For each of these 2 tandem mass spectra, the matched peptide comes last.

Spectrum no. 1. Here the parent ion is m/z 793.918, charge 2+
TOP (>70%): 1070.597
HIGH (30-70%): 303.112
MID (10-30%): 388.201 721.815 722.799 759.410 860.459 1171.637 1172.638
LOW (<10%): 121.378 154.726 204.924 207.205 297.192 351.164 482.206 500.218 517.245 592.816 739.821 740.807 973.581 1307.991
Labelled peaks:
- 759.410: y7
- 860.459: y8
- 1070.597: y10
- 1171.637: y11
- 303.112: b3
- 517.245: b5
- 500.218: b5-NH3
- 1172.638: y11 isotope
Interpretation: MGNITPLTGTQGQIR (90%)
Formula: C66H115N21O22S
Monoisotopic mass: 1585.8246 Da
Share of listed intensity explained: 63%
Bonds covered: 5 of 14

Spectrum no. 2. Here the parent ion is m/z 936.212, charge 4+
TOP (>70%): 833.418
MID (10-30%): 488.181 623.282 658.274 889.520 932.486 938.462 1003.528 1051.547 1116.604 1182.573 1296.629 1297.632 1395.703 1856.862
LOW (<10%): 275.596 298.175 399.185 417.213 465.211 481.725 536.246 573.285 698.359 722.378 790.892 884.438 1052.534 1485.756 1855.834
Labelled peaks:
- 465.211: y4
- 536.246: y5
- 623.282: y6
- 833.418: y8
- 417.213: y8++
- 932.486: y9
- 1003.528: y10
- 1116.604: y11
- 722.378: b6
- 938.462: b8
- 1051.547: b9
- 1182.573: b10
- 1296.629: b11
- 1395.703: b12
- 698.359: b12++
- 790.892: b14++
- 1855.834: b17
- 298.175: int. PLS
- 399.185: int. PDVS
- 1297.632: b11 isotope
Interpretation: RYSTTITDLMNVNAM(+15.99)GAPDVSSGDILAVPLSAC(+57.02)ASK (90%)
Formula: C157H261N43O56S3
Monoisotopic mass: 3740.8059 Da
Share of listed intensity explained: 79%
Bonds covered: 15 of 35

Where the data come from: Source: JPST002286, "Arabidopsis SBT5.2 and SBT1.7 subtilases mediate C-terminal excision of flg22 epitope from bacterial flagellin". Digest: trypsin. Acquired on Q Exactive with HCD.